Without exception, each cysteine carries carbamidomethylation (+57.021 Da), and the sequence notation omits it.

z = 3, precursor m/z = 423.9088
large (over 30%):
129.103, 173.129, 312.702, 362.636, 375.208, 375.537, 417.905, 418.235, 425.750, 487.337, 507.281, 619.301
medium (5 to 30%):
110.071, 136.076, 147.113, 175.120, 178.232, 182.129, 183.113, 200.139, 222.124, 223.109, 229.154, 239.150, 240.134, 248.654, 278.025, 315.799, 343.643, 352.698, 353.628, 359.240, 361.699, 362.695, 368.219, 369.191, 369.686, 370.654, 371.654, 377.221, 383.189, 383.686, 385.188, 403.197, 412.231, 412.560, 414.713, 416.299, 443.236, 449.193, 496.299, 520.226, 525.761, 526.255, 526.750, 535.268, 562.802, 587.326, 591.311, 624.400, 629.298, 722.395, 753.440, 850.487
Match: QKYPEHAIRK, 99%
Formula: C57H92N18O15 | Precursor error: +4.4 ppm | Intensity explained: 50% | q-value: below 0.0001 | Taxon: Mus musculus | Measured neutral mass: 1268.705 Da
Ion assignments: H immonium 110.071 | y1-18 129.103 | Y immonium 136.076 | y1 147.113 | y3-17^2 200.139 | b2-18 239.150 | b2-17 240.134 | y5^2 312.702 | y6-18^2 368.219 | y6^2 377.221 | b6-18^2 383.189 | b3-17 403.197 | y3 416.299 | prec-18^3 417.905 | prec-17^3 418.235 | y7^2 425.750 | y4 487.337 | y8^2 507.281 | y5 624.400 | b5-17 629.298 | y6 753.440 | y7 850.487

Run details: Sample from Mus musculus. The proteins were cleaved with trypsin. Instrument = Orbitrap Fusion Lumos; fragmentation = HCD.